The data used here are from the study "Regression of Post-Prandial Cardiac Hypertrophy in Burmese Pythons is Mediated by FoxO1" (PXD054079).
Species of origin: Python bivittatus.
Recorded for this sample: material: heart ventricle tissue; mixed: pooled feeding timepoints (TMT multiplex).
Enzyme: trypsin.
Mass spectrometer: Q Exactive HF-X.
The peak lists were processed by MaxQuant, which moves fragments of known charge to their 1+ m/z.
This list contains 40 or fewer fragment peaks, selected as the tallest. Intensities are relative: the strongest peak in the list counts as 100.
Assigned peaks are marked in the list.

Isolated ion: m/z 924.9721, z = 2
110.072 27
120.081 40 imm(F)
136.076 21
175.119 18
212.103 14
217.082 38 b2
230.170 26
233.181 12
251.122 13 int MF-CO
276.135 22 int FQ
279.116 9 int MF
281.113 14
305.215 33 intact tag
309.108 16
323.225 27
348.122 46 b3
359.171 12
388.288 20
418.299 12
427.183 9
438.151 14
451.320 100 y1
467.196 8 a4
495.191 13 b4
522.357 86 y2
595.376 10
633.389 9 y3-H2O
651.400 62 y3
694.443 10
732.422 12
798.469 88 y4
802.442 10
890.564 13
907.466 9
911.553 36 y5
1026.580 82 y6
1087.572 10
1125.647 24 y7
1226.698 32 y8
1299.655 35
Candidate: TDMFQTVDLFEAK[+304.2071], 0.99
Mods: a TMTpro tag on K13
Calculated mass: 1847.9300 Da
Matched intensity: 68%
Cleavages seen: 11 of 12
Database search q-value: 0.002
Protein: Transgelin (TAGLN, A0A9F2KU61)
Residues the ladder does not order: T1-D2